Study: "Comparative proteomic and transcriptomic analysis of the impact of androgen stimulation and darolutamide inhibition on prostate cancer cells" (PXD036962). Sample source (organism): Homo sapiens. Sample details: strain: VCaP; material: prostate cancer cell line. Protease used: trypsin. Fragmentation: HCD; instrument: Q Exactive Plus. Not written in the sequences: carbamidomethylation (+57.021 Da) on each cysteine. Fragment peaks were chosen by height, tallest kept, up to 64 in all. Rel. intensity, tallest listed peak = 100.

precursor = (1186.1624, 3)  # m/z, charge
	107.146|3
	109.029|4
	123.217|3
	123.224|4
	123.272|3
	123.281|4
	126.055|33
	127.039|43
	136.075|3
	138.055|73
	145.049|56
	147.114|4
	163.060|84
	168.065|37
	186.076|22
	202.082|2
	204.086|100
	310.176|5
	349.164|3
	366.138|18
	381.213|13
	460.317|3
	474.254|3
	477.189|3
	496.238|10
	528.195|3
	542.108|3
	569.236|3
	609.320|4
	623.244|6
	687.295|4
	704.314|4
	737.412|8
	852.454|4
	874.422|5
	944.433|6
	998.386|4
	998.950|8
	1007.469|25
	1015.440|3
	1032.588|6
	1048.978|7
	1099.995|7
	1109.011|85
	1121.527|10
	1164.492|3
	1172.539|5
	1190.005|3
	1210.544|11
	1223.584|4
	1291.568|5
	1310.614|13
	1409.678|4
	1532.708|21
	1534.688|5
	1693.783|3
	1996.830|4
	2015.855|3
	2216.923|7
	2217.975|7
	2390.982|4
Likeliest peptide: TSN(HexNAc2Hex7)SSQVSNEQDKIDAYK via the M+2 peak (90%)
Share of listed intensity explained: 55% | Source protein: Transport and Golgi organization protein 1 homolog (MIA3, Q5JRA6) | Observed mass: 3555.465 Da (M+2 peak) | Order not fixed by the main ion series: T1-S5, N9-Q11
Labelled peaks: imm(Y) (136.08), oxonium HexNAc fragment (138.06), y1 (147.11), oxonium HexNAc-2H2O (168.07), oxonium HexNAc-H2O (186.08), internal SN (202.08), oxonium HexNAc (204.09), y2 (310.18), oxonium HexHexNAc (366.14), y3 (381.21), b5 (477.19), y4 (496.24), oxonium Hex2HexNAc (528.20), y5 (609.32), b7-NH3 (687.30), b7 (704.31), y6 (737.41), y7 (852.45), Y0²⁺ (1007.47), Y1²⁺ (1109.01), Y2²⁺ (1210.54), y10 (1223.58), Y3²⁺ (1291.57), y11 (1310.61), y12 (1409.68), y15-H2O (1693.78)